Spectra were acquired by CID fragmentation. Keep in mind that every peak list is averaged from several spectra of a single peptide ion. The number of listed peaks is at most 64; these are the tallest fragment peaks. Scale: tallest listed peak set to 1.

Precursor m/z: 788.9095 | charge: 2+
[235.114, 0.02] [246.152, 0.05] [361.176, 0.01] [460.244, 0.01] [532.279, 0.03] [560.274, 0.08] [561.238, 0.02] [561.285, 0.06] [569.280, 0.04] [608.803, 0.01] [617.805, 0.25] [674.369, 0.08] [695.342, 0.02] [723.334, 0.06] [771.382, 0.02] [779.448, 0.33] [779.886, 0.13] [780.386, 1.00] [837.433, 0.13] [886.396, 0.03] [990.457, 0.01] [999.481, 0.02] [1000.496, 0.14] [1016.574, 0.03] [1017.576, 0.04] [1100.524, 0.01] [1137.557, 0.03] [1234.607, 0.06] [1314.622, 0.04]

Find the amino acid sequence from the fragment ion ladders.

The precursor sits at m/z 788.9095 with charge 2+, so the neutral mass is 1575.804 Da.

The y series is read from the C-terminus and starts from water plus a proton (19.018):
y2 246.152: +227.134 = possibly A + R, or L/I + N, or Q + V (order not shown)
y3 361.176: +115.024 = D
y4 460.244: +99.068 = V
y5 561.285: +101.041 = T
y6 674.369: +113.084 = L/I
y7 837.433: +163.064 = Y
y8 1000.496: +163.063 = Y
y9 1137.557: +137.061 = H
y10 1234.607: +97.050 = P
Final y -> MH+: 342.20 = a stretch that the mass alone does not identify

These singly charged ions give only part of the sequence: {342.20}PHYYLTVD{227.134}. I and L are not distinguished.

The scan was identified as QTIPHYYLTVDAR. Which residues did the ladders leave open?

342.20 = QTI (calculated 342.190)
227.134 = AR (calculated 227.138)
Total: 1575.805 Da calculated, 1575.804 Da from the precursor.

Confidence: high
Annotated peaks:
246.152	y2
361.176	y3
460.244	y4
561.285	y5
674.369	y6
837.433	y7
1000.496	y8
1137.557	y9
569.280	y9^2
1234.607	y10
617.805	y10^2
608.803	b10^2
560.274	b5-17
723.334	b6-17
886.396	b7-17
999.481	b8-17
1100.524	b9-17
1314.622	b11-17
779.886	parent-18^2
780.386	parent-17^2
235.114	internal PH
561.238	internal PHYY